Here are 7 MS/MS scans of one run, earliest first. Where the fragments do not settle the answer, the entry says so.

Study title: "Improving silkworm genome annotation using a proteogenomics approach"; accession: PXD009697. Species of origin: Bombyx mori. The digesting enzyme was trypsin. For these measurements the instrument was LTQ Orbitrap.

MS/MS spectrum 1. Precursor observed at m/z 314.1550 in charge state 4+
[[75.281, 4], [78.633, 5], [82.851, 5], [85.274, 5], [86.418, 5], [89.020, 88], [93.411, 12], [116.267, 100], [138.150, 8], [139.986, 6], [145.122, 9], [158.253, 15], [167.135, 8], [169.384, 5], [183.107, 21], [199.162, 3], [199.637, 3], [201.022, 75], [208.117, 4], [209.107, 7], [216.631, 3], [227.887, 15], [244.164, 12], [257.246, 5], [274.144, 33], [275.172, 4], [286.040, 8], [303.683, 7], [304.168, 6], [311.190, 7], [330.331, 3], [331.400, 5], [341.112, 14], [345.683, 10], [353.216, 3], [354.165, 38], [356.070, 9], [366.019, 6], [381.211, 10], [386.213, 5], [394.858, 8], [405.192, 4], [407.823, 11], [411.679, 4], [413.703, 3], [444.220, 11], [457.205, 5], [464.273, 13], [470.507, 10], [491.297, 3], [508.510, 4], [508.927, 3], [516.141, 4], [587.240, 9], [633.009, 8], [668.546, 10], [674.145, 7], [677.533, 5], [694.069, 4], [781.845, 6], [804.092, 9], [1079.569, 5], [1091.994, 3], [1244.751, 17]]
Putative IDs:
1. AHVHFDDKER (0.40)
2. none of these (0.60)
What each peak is: 208.117 [y3-NH3^2]; 216.631 [y3^2]; 274.144 [y4^2]; 354.165 [b6^2]; 394.858 [y9^3]; 405.192 [y6^2]; 411.679 [b7^2]

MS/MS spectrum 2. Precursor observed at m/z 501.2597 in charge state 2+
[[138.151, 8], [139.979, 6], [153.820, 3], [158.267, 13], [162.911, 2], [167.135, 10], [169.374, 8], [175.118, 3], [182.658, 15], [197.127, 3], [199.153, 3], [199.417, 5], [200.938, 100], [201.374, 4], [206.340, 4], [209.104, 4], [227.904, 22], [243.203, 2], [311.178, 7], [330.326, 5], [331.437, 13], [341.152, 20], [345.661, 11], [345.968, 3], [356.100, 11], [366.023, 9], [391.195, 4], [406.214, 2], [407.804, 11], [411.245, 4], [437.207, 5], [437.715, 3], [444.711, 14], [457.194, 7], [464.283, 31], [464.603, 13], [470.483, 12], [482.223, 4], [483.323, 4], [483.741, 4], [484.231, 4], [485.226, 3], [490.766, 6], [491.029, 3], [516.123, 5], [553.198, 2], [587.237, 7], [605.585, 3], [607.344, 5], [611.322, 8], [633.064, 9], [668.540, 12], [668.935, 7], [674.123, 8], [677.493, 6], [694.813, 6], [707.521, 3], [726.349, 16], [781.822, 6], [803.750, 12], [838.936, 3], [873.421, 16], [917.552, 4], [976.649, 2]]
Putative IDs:
1. KFN(+0.98)AEVHR (0.70)
2. none of these (0.30)
What each peak is: 175.118 [y1]; 391.195 [b3]; 411.245 [y3]; 437.207 [y7^2]; 611.322 [y5]; 726.349 [y6]; 873.421 [y7]

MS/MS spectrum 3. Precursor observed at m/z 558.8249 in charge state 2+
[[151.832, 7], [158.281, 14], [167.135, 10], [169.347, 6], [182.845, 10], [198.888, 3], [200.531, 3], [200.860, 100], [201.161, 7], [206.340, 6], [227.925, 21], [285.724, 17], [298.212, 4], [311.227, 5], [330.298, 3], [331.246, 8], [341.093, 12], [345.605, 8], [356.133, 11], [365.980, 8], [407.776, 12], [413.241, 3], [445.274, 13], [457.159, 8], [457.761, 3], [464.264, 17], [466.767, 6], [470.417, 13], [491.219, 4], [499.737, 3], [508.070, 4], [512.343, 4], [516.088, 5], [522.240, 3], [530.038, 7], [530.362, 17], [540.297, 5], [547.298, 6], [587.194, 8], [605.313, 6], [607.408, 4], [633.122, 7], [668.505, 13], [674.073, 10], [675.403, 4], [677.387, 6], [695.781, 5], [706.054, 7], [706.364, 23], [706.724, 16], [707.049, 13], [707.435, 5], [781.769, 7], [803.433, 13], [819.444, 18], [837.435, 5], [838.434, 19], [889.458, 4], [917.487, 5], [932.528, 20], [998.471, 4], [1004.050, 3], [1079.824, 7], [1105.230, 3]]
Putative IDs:
1. AIIITQ(+0.98)VTEK (0.50)
2. none of these (0.50)
What each peak is: 298.212 [b3]; 457.761 [y8-H2O^2]; 466.767 [y8^2]; 512.343 [b5]; 605.313 [y5]; 706.364 [y6]; 819.444 [y7]; 932.528 [y8]

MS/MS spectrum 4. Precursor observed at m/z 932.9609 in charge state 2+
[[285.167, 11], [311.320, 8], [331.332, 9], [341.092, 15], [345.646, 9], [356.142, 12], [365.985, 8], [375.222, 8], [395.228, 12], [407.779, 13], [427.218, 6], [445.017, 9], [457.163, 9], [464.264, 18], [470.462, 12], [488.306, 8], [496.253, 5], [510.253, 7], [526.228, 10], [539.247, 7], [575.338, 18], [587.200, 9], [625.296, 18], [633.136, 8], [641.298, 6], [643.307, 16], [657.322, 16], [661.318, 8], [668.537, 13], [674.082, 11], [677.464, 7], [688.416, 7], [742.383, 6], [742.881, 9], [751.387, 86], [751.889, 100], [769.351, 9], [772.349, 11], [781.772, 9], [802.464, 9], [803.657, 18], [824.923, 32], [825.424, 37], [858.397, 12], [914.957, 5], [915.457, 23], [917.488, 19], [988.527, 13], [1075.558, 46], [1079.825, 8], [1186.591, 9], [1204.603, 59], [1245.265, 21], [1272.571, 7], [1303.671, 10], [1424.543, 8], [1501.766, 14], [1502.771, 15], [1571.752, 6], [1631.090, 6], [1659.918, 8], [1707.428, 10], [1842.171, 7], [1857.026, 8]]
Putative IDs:
1. Q(+0.98)SFPTVESAN(+0.98)NLSLVEK (0.95)
Cleavages seen: 12 of 16
Residues the ladder does not order: Q1-S2, P4-T5, V15-K17
What each peak is: 375.222 [y3]; 427.218 [PTVE internal]; 488.306 [y4]; 575.338 [y5]; 643.307 [b6-H2O]; 661.318 [b6]; 688.416 [y6]; 742.383 [y14-H2O^2]; 742.881 [y14-NH3^2]; 751.387 [y14^2]; 751.889 [y14^2+i]; 772.349 [b7-H2O]; 802.464 [y7]; 824.923 [y15^2]; 825.424 [y15^2+i]; 917.488 [y8]; 988.527 [y9]; 1075.558 [y10]; 1186.591 [y11-H2O]; 1204.603 [y11]; 1272.571 [b12-H2O]; 1303.671 [y12]; 1501.766 [y14]; 1502.771 [y14+i]; 1571.752 [b15-H2O]

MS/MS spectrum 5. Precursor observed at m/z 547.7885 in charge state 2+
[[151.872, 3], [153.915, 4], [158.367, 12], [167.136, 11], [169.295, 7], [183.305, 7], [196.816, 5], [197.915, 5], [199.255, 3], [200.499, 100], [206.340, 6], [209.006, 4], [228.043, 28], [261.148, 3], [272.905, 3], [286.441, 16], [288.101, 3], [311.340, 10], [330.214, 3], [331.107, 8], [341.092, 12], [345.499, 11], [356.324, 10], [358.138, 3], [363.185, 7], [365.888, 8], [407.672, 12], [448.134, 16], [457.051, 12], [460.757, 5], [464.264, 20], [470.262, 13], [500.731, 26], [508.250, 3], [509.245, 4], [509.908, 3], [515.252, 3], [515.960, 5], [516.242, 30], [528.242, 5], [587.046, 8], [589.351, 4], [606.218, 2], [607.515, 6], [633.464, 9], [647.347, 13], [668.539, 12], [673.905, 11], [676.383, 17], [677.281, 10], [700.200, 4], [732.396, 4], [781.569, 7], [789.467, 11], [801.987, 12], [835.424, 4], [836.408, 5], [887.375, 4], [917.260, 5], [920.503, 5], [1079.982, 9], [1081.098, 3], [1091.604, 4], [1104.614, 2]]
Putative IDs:
1. SSMLSLITN(+0.98)K (0.75)
2. none of these (0.25)
What each peak is: 288.101 [b3-H2O]; 363.185 [y3]; 460.757 [y8^2]; 589.351 [y5]; 676.383 [y6]; 732.396 [b7]; 789.467 [y7]; 920.503 [y8]

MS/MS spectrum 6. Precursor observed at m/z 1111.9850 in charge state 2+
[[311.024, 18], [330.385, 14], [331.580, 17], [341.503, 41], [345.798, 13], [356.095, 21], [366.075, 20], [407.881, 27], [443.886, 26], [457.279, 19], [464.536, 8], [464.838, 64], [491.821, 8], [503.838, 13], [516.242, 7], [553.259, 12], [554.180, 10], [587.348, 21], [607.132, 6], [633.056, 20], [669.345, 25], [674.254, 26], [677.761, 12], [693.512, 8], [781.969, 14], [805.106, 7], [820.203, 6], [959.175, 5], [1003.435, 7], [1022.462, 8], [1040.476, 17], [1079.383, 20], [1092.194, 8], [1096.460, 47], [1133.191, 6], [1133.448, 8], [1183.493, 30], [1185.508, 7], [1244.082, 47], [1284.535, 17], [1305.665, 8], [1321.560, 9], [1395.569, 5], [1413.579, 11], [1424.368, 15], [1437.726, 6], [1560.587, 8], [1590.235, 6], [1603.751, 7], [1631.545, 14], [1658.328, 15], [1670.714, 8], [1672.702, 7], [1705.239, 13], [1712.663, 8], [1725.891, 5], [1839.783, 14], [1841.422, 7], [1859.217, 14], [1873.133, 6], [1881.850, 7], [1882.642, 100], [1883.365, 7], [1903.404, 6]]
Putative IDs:
1. AFIGC[+58.0055]FLETSPC[+58.0055]DAVSGDFK (0.90)
What each peak is: 553.259 [y5]; 1022.462 [b9-H2O]; 1040.476 [b9]; 1096.460 [y10]; 1183.493 [y11]; 1284.535 [y12]; 1395.569 [y13-H2O]; 1413.579 [y13]; 1670.714 [b15]

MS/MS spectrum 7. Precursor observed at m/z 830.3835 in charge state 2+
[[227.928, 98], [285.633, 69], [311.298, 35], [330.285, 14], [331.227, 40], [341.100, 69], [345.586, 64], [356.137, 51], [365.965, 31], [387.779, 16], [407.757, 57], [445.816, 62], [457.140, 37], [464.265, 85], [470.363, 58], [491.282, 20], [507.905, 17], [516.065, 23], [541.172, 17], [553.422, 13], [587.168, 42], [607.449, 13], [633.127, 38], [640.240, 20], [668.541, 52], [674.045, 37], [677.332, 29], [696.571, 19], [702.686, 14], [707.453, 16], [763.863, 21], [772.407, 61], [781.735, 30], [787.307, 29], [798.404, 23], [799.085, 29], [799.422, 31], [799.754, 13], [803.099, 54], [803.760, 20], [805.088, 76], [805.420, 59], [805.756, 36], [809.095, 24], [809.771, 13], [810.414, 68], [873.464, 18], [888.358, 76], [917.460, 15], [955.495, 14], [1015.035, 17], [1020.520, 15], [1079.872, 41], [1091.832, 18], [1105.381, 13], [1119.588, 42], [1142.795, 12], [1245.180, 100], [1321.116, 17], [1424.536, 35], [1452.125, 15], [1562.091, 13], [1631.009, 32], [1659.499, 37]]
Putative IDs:
1. ITTDELVTFVDEYD (0.80)
2. none of these (0.20)
What each peak is: 541.172 [y4]; 640.240 [y5]; 772.407 [b7]; 787.307 [y6]; 873.464 [b8]; 888.358 [y7]; 1020.520 [b9]; 1119.588 [b10]